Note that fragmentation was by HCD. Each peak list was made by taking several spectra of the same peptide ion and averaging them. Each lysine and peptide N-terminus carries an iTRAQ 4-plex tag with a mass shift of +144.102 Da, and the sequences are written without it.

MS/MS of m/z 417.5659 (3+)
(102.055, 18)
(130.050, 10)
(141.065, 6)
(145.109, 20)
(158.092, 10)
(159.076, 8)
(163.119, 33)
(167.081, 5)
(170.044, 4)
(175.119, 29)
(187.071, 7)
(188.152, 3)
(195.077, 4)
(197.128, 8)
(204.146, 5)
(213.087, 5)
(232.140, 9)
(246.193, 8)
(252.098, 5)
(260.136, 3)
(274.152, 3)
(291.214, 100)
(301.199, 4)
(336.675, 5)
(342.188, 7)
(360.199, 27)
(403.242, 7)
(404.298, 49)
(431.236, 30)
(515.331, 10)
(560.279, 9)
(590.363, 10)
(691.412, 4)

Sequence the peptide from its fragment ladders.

The precursor appears at m/z 417.5659 with charge 3+; its neutral mass is 1249.676 Da.

Reading the y ions from the C-terminus, with water plus a proton (19.018) as the start:
y1 291.214: +272.196 = K(+144.10)
y2 404.298: +113.084 = L/I
y? 590.363: +186.065 = a gap that fits W, or A + D, or E + G (order open)
y? 691.412: +101.049 = T
Difference between MH+ and the last y ion: 559.27 = a gap, left open

b series, N-terminal end first, starting from the mass of a proton (1.007):
b1 232.140: +231.133 = S with the terminal +144.10
b2 360.199: +128.059 = Q
b3 431.236: +71.037 = A
b4 560.279: +129.043 = E

Result: SQAET{186.065}LK, incomplete where a mass is shown. I and L are not distinguished.

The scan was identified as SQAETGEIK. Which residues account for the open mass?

GE weighs 186.064, for the gap of 186.065.
The whole peptide comes to 1249.676 Da, against 1249.676 measured.

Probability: 99%
Peak annotations: 102.055: E immonium; 141.065: int. TG-H2O; 145.109: tag ion; 159.076: int. TG; 187.071: int. GE; 204.146: a1; 232.140: b1; 274.152: y6³⁺; 291.214: y1; 342.188: b2-H2O; 360.199: b2; 403.242: a3; 404.298: y2; 431.236: b3; 515.331: y3-H2O; 560.279: b4; 590.363: y4; 691.412: y5